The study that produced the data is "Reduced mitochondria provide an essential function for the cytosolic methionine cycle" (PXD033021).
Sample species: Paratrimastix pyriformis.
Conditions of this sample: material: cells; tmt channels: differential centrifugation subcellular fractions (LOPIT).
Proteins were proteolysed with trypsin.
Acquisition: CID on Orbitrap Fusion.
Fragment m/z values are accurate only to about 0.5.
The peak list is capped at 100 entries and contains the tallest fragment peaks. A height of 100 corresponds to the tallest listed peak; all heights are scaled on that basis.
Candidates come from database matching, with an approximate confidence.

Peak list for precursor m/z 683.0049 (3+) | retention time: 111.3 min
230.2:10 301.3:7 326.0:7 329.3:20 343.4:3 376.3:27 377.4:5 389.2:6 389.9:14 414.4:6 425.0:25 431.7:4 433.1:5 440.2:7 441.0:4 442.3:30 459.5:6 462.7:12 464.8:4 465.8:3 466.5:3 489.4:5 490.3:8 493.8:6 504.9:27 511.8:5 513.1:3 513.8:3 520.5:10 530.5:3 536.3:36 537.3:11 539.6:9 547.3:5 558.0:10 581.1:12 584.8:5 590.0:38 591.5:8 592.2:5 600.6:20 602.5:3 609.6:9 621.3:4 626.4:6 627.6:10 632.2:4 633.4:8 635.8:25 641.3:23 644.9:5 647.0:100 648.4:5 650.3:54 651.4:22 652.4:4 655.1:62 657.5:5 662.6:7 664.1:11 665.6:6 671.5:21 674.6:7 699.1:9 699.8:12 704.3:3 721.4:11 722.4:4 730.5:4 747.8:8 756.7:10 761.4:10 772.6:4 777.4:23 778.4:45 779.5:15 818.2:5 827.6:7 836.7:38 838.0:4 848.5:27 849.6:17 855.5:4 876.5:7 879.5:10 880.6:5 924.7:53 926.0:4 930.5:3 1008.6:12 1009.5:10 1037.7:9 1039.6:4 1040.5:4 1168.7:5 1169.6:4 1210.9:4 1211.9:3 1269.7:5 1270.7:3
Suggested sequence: [TMT6plex]-LFGMVAC[Carbamidomethyl]C[Carbamidomethyl]TGANC[Carbamidomethyl]K[TMT6plex], 0.99
Mods: a TMT 6/10/11-plex tag on the N-terminus, carbamidomethylation on C7, carbamidomethylation on C8, carbamidomethylation on C13 and a TMT 6/10/11-plex tag on K14; Chemical formula: C80[13C]8H145N21[15N]2O24S4; Calculated monoisotopic mass: 2045.9925 Da; Matched intensity: 50%; Bonds covered: 12 of 13; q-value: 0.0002; Source protein: Coenzyme A disulfide reductase (PAPYR_10563, A0ABQ8U5N0); Position in protein: 395-408; Protein's organism: Paratrimastix pyriformis; Neutral mass: 2045.993 Da; Residues whose order the peaks leave open: M4-V5
Fragment ions:
343.4: b1
376.3: y1
377.4: y1 M+1
389.9: y5^2
425.0: b6^2
440.2: y6^2
490.3: b2
504.9: b7^2
520.5: y7^2
536.3: y2
537.3: y2 M+1
547.3: b3
584.8: b8^2
600.6: y8^2
633.4: y3-17
635.8: y9^2 or b9^2
650.3: y3
651.4: y3 M+1
655.1: b10-18^2
664.1: b10^2
704.3: y4-17
721.4: y4
722.4: y4 M+1
756.7: b12^2
761.4: y5-17
777.4: b5
778.4: y5
836.7: b13^2
848.5: b6
849.6: b6 M+1
879.5: y6
880.6: y6 M+1
1008.6: b7
1039.6: y7
1040.5: y7 M+1
1168.7: b8
1169.6: b8 M+1